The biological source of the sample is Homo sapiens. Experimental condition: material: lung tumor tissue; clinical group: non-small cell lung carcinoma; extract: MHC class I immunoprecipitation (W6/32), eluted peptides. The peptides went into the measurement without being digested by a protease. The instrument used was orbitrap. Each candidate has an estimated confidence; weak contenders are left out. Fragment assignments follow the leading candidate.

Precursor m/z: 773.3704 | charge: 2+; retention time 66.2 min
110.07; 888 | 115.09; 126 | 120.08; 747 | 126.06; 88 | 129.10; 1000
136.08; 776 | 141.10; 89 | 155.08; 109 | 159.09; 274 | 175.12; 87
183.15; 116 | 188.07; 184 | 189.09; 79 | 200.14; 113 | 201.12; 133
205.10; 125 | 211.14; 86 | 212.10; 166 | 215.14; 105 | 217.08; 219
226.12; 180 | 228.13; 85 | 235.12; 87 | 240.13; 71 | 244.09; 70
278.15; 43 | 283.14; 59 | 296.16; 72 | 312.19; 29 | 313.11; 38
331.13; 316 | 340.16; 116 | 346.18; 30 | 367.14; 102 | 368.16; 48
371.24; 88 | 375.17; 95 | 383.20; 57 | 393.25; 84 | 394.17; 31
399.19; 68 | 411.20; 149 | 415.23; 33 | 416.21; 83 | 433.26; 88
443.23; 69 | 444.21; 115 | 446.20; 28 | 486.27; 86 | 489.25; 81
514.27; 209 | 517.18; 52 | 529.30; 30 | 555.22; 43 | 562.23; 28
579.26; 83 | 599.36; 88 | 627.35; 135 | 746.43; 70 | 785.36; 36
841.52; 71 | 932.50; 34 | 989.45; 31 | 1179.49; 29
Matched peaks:
y1	205.10
y2	368.16
y4	579.26
y8	989.45
b2	217.08
b3	331.13
b4	444.21
y4-NH3	562.23
b3-H2O	313.11
a2	189.09
a4	416.21
int(NAP)	283.14
int(PQN)	340.16
int(PNY)	375.17
int(PQNA)	411.20
int(APNY)	446.20
imm Y	136.08
imm W	159.09
Putative IDs: {"SENLLPQNAPNYW": "very high"}
Formula: C70H100N18O22
Monoisotopic mass: 1544.7260 Da
Precursor error: +0.2 ppm
Cleavages seen: 7 of 12
Protein match: Interferon-induced protein with tetratricopeptide repeats 3 (IFIT3, O14879)
Residues: 406-418
Species: Homo sapiens